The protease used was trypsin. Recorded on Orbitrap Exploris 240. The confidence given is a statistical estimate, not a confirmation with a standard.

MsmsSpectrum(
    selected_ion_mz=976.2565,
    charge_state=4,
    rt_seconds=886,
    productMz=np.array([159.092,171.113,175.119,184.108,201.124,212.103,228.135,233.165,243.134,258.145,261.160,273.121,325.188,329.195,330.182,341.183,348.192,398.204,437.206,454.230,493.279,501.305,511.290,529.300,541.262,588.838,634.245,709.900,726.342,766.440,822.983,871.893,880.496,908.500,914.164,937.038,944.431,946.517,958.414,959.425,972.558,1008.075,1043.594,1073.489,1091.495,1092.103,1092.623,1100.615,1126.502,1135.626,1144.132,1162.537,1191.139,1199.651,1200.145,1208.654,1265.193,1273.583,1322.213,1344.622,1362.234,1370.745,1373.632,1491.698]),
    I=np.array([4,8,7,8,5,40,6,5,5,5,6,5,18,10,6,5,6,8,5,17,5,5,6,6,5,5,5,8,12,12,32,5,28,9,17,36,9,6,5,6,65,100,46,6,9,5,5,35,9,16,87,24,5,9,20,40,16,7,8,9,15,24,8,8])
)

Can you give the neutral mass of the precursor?
Neutral mass: 3900.997 Da; formula: (m/z − 1.00728) × 4.

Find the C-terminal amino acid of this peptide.
Arginine [R].

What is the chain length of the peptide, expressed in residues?
39 residues long.

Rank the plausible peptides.
1) GLSTGLGDEGGFAPNLESNAAALDLILEAIEIAGHRPGR: almost certain

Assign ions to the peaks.
1008.075 y19²⁺, 1144.132 y22²⁺, 972.558 y18²⁺, 1043.594 y20²⁺, 1208.654 y23²⁺, 212.103 internal PN, 937.038 y17²⁺, 1100.615 y21²⁺, 822.983 y15²⁺, 880.496 y16²⁺, 1162.537 b13, 1370.745 y26²⁺, 1200.145 y23-NH3²⁺, 325.188 internal PNL, 454.230 internal PNLE, 914.164 y26³⁺, 1135.626 y22-NH3²⁺, 1265.193 y24²⁺, 1362.234 y26-NH3²⁺, 766.440 y14²⁺, 329.195 y3, 1199.651 y23-H2O²⁺, 1091.495 b12, 944.431 b11, 1373.632 b15, 1322.213 y25²⁺, 709.900 y13²⁺, 171.113 b2, 184.108 internal PN-CO, 398.204 b5-H2O, 175.119 y1, 1073.489 b12-H2O, 529.300 b6, 228.135 internal NL, 273.121 internal SNA, 501.305 a6, 588.838 y11²⁺, 1092.103 y21-NH3²⁺, 201.124 internal LS, 541.262 internal PNLES, 341.183 b4-H2O, 258.145 b3, 243.134 internal LE